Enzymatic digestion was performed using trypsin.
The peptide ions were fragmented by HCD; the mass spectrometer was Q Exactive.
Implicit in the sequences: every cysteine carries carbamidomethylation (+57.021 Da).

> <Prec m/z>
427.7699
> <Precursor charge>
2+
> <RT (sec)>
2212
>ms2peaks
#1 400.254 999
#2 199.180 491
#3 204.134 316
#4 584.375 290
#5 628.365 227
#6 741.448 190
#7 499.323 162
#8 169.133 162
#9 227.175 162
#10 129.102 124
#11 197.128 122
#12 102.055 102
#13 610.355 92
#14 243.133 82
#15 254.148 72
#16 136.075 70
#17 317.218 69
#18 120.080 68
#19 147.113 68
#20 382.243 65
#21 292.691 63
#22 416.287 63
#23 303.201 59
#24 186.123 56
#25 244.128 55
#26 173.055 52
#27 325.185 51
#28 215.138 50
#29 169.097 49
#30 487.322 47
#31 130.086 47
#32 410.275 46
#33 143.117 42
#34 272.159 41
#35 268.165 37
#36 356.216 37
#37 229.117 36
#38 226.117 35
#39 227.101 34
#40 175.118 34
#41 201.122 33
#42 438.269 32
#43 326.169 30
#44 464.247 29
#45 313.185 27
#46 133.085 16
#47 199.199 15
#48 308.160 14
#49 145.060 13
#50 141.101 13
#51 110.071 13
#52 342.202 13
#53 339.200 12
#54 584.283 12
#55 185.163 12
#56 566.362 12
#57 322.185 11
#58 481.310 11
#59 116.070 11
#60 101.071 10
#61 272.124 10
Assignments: 147.113 (y1 +K) | 204.134 (y2 +G) | 303.201 (y3 +V) | 400.254 (y4 +P) | 499.323 (y5 +V) | 628.365 (y6 +E) | 741.448 (y7 +L) | 227.175 (b2 +IL) | 356.216 (b3 +E) | 129.102 (y1-H2O) | 130.086 (y1-NH3) | 186.123 (y2-H2O) | 382.243 (y4-H2O) | 610.355 (y6-H2O) | 199.180 (a2) | 169.133 (int. VP-CO) | 197.128 (int. VP) | 201.122 (int. EV-CO) | 215.138 (int. LE-CO) | 229.117 (int. EV) | 243.133 (int. LE) | 254.148 (int. PVG) | 308.160 (int. EVP-H2O) | 326.169 (int. EVP) | 342.202 (int. LEV) | 102.055 (imm. E)
Call: ILEVPVGK [99%]
Modifications: none; Precursor mass error: -2.4 ppm; Explained intensity: 73%; Backbone bonds with an ion: 7 of 7; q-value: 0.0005; Order not fixed by the main ion series: none